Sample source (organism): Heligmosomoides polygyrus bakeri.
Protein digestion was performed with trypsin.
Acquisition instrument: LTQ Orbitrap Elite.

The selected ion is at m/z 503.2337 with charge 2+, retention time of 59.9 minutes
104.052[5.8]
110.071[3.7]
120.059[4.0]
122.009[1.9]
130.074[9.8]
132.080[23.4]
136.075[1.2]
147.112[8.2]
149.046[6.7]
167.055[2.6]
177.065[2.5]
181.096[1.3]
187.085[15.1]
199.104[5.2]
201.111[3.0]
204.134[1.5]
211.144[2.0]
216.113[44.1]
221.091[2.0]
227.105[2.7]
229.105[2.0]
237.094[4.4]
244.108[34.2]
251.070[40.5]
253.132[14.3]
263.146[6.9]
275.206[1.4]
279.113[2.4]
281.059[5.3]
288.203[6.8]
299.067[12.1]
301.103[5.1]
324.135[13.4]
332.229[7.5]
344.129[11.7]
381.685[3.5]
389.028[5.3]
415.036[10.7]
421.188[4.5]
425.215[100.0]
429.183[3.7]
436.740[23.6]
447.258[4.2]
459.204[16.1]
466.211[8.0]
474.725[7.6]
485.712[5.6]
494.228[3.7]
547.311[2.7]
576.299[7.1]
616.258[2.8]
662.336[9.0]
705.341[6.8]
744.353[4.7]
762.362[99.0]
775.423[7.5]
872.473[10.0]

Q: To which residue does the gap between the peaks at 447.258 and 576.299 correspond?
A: The separation is 129.041, consistent with glutamate (E) at residue mass 129.043.

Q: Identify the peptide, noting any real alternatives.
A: GWGEEDGKK, secure

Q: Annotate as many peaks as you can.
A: 147.112 -> y1+, 216.113 -> a2+, 244.108 -> b2+, 275.206 -> y2+, 332.229 -> y3+, 381.685 -> y7++, 447.258 -> y4+, 466.211 -> y8-NH3++, 474.725 -> y8++, 494.228 -> p-H2O++, 576.299 -> y5+, 705.341 -> y6+, 744.353 -> y7-H2O+, 762.362 -> y7+

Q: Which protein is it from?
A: Pept_C1 domain-containing protein (HPBE_LOCUS12102, A0A183FV18), residues 111 to 119.

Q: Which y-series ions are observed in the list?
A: y1, y2, y3, y4, y5, y6, y7 and y8.